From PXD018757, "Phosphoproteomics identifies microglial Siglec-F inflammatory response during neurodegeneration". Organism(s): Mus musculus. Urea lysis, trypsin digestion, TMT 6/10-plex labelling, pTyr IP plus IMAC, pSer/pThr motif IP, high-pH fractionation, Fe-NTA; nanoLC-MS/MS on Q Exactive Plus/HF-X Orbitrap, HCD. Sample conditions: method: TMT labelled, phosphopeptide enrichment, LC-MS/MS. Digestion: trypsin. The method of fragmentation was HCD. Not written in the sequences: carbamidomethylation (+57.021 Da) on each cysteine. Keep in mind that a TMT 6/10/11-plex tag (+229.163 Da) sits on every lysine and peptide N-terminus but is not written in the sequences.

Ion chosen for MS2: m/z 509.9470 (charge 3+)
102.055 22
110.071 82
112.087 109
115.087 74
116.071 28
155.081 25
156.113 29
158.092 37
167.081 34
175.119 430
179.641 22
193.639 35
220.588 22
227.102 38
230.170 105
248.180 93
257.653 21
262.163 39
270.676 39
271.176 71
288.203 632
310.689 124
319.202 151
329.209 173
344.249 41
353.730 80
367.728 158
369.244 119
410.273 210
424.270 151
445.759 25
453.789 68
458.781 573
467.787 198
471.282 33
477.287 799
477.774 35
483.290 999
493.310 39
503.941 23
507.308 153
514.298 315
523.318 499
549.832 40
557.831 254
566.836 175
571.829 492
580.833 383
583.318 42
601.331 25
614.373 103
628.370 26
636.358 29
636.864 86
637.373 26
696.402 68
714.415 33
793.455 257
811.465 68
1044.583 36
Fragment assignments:
175.119  y1
288.203  y2
514.298  y4
257.653  y4^2+
193.639  b1^2+
270.676  b3^2+
319.202  b4^2+
367.728  b5^2+
424.270  b6^2+
158.092  y1-17
271.176  y2-17
583.318  y5-98
696.402  y6-98
793.455  y7-98
445.759  y8-98^2+
1044.583  y10-98
523.318  b3-17
262.163  b3-17^2+
310.689  b4-17^2+
458.781  b7-98^2+
507.308  b8-98^2+
571.829  b9-98^2+
628.370  b10-98^2+
477.287  parent-98^3+
503.941  parent-18^3+
155.081  int. PG
227.102  int. PE
102.055  imm. E
112.087  imm. R-17
230.170  cleaved tag
First choice: RPGPPLS[+79.9663]PEIR (prob. 99%)
Share of listed intensity explained: 60%
Bonds covered: 8 of 10